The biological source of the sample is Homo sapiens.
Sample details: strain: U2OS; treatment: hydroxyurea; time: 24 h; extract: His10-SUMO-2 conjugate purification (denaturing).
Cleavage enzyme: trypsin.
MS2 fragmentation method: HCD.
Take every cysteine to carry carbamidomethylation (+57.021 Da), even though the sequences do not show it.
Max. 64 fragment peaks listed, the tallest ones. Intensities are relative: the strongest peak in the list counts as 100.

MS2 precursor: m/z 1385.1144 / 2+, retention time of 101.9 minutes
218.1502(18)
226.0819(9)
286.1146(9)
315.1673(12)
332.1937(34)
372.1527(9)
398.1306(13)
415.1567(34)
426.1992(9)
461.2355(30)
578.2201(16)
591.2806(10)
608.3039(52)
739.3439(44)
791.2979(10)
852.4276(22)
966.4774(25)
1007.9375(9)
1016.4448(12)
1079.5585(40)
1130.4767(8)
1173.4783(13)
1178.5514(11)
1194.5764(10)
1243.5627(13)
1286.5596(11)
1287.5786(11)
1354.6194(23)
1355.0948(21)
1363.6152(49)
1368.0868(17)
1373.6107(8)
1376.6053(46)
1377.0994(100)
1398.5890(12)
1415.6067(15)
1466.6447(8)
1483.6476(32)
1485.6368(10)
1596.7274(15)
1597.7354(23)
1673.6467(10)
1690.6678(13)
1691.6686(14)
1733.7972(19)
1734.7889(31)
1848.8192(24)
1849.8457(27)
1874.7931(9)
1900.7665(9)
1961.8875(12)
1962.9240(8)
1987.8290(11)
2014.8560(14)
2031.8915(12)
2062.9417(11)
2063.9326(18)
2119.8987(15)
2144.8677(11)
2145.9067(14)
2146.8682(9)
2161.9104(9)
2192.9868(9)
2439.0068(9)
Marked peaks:
| m/z | ion |
|---|---|
| 218.1502 | y2+ |
| 332.1937 | y3+ |
| 461.2355 | y4+ |
| 608.3039 | y5+ |
| 739.3439 | y6+ |
| 852.4276 | y7+ |
| 966.4774 | y8+ |
| 1079.5585 | y9+ |
| 1194.5764 | y10+ |
| 1354.6194 | y11+ |
| 1483.6476 | y12+ |
| 1596.7274 | y13+ |
| 1733.7972 | y14+ |
| 1848.8192 | y15+ |
| 1961.8875 | y16+ |
| 2062.9417 | y17+ |
| 286.1146 | b2+ |
| 415.1567 | b3+ |
| 578.2201 | b4+ |
| 1173.4783 | b9+ |
| 1286.5596 | b10+ |
| 1415.6067 | b11+ |
| 1690.6678 | b13+ |
| 2161.9104 | b17+ |
| 315.1673 | y3-NH3+ |
| 591.2806 | y5-NH3+ |
| 1466.6447 | y12-NH3+ |
| 398.1306 | b3-NH3+ |
| 1398.5890 | b11-NH3+ |
| 1673.6467 | b13-NH3+ |
| 1900.7665 | b15-NH3+ |
| 2144.8677 | b17-NH3+ |
| 1376.6053 | precursor-NH3++ |
| 1377.0994 | precursor-NH3++ isotope |
| 1597.7354 | y13+ isotope |
| 1691.6686 | b13+ isotope |
| 1734.7889 | y14+ isotope |
| 2063.9326 | y17+ isotope |
Sequence: [+43.0058]-NQEYETLDHLECDLNLMFENAK, 99%
Mods: carbamylation on the N-terminus
Molecular formula: C117H177N31O43S2
Monoisotopic mass: 2768.2058 Da
Intensity explained: 71%
Backbone bonds with an ion: 19 of 21
Protein: Protein polybromo-1 (PBRM1, Q86U86)
Protein's organism: Homo sapiens
Measured neutral mass: 2768.214 Da